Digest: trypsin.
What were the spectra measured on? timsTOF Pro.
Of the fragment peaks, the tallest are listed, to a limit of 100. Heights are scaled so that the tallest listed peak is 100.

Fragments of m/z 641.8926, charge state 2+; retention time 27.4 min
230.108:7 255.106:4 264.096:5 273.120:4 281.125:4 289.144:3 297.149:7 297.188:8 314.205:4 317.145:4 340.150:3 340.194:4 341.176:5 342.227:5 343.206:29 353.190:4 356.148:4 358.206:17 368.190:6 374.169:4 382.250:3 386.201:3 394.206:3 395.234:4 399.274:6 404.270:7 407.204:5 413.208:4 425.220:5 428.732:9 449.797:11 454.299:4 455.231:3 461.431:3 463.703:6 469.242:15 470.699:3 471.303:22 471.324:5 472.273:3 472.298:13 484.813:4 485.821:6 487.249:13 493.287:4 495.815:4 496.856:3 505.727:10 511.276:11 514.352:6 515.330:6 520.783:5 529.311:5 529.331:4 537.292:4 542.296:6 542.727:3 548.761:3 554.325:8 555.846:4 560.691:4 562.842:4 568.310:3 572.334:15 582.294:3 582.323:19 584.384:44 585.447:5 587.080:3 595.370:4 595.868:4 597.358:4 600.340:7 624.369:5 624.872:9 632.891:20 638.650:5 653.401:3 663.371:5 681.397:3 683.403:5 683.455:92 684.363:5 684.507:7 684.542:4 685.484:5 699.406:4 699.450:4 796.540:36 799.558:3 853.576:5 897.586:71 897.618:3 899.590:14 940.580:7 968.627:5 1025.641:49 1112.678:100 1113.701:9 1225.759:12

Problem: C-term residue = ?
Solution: R, arginine.

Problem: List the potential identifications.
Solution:
  GLSGATIVIKPAR, probability 0.99

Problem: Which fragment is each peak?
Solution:
| m/z | ion |
|---|---|
| 314.205 | internal TIV |
| 317.145 | internal SGAT |
| 342.227 | y6++ |
| 343.206 | y3+ |
| 358.206 | a5+ |
| 368.190 | b5-H2O+ |
| 386.201 | b5+ |
| 469.242 | b6-H2O+ |
| 471.303 | y4+ |
| 484.813 | y9++ |
| 487.249 | b6+ |
| 582.323 | b7-H2O+ |
| 584.384 | y5+ |
| 600.340 | b7+ |
| 632.891 | precursor-H2O++ |
| 681.397 | b8-H2O+ |
| 683.455 | y6+ |
| 699.406 | b8+ |
| 796.540 | y7+ |
| 897.586 | y8+ |
| 940.580 | b10+ |
| 968.627 | y9+ |
| 1025.641 | y10+ |
| 1112.678 | y11+ |
| 1225.759 | y12+ |

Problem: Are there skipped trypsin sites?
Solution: It has none.

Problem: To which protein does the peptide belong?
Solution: Glutamate synthase [NADPH] large chain (gltB, A0A0H3CDU5), residues 1328 to 1340.

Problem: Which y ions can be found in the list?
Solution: y3, y4, y5, y6, y7, y8, y9, y10, y11 and y12.

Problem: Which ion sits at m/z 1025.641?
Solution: m/z: 1025.641 | Ion: y10+ | Description: the last 10 residues (GATIVIKPAR), charge 1+